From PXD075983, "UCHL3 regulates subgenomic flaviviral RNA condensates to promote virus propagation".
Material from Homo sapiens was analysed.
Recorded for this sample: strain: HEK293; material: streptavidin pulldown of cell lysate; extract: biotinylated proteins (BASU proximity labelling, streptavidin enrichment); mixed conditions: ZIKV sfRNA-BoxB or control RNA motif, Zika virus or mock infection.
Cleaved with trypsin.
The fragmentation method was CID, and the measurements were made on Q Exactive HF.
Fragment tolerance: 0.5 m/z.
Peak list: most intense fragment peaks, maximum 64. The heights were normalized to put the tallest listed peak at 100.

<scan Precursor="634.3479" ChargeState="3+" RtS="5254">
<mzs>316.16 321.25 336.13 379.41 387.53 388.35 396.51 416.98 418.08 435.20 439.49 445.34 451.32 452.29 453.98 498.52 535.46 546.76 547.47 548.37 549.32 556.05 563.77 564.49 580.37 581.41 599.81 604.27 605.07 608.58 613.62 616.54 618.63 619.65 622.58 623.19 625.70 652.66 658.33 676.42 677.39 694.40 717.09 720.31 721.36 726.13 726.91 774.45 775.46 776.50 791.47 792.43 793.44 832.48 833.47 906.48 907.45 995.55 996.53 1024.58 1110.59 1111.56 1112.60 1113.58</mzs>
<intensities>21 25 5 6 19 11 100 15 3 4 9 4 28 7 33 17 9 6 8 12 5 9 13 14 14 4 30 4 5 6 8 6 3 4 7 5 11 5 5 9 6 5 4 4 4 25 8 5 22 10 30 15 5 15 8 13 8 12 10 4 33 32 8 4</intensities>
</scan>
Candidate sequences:
#1 [+304.2071]-NLGSVGYDPNEK[+304.2071]: high
Theoretical neutral mass: 1900.0187 Da | Precursor mass error: +1.6 ppm | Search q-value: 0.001 | From protein: Propionyl-CoA carboxylase alpha chain, mitochondrial (PCCA, P05165) | Residues: 50-61 | Organism: Homo sapiens | Measured neutral mass: 1900.022 Da | Order not shown by the fragments: N1-S4
Fragment assignments: y4²⁺ = 396.51 | b6²⁺ = 416.98 | y1 = 451.32 | y1 iso1 = 452.29 | y5²⁺ = 453.98 | b7²⁺ = 498.52 | y6²⁺ = 535.46 | b8-H2O²⁺ = 546.76 | b8²⁺ = 556.05 | y7²⁺ = 563.77 | y2 = 580.37 | y2 iso1 = 581.41 | y8²⁺ = 613.62 | b4-H2O = 658.33 | b4 or y3-H2O = 676.42 | y3 = 694.40 | b11²⁺ = 726.13 | y4-NH3 = 774.45 | b5 = 775.46 | b5 iso1 = 776.50 | y4 = 791.47 | y4 iso1 = 792.43 | b6 = 832.48 | b6 iso1 = 833.47 | y5 = 906.48 | y5 iso1 = 907.45 | b7 = 995.55 | b7 iso1 = 996.53 | b8 = 1110.59